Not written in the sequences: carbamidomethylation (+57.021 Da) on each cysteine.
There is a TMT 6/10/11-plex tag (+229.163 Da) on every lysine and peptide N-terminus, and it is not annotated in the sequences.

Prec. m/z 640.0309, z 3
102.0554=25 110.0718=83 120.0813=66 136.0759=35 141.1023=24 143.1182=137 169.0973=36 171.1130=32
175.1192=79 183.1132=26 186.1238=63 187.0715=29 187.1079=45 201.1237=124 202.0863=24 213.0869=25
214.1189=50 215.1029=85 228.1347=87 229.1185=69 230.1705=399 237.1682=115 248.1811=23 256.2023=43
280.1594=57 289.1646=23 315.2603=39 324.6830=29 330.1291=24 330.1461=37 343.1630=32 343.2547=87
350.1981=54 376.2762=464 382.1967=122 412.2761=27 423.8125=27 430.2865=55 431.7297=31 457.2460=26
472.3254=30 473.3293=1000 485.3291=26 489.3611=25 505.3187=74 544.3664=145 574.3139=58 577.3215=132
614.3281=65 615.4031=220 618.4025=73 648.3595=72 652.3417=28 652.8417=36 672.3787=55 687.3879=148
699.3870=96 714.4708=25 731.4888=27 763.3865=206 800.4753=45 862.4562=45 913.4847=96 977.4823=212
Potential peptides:
1. ISM[+15.9949]ADVDLNVAAPK, 0.99
PTMs: oxidation on M3
Precursor mass error: +3.2 ppm
Intensity explained: 74%
Bonds covered: 12 of 13
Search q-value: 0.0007
Protein match: AHNAK nucleoprotein (Ahnak, E9Q616)
Order taken from the database: L8-N9
Fragment annotation: internal-AP-CO (141.1023); internal-VA-CO (143.1182); internal-AP (169.0973); internal-VA (171.1130); internal-NV-CO (186.1238); internal-AD (187.0715); internal-DV-CO (187.1079); internal-DL-CO (201.1237); internal-NV (214.1189); internal-DV (215.1029); internal-LN (228.1347); internal-DL (229.1185); cleaved tag (230.1705); y2(2+) (237.1682); a1 (315.2603); internal-DVD (330.1291); internal-DLN (343.1630); b1 (343.2547); y1 (376.2762); b2-H2O (412.2761); b2 (430.2865); y2 (473.3293); y3 (544.3664); b3 (577.3215); y4 (615.4031); b4 (648.3595); b5-CH4SO (699.3870); y5 (714.4708); b5 (763.3865); b6 (862.4562); b7-CH4SO (913.4847); b7 (977.4823)

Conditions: The biological source of the sample is Mus musculus. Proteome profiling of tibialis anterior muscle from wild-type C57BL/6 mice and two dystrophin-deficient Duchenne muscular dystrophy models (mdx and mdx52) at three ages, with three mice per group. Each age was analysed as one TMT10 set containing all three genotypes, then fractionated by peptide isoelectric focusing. Sample details: strain: C57BL/6 background; material: tibialis anterior muscle; health: mixed: healthy and Duchenne muscular dystrophy models; multiplexed genotypes: wild type, mdx, mdx52 (3 mice each); fraction: IEF fraction 29. Digested with trypsin. Spectra from Q Exactive, fragmentation method HCD.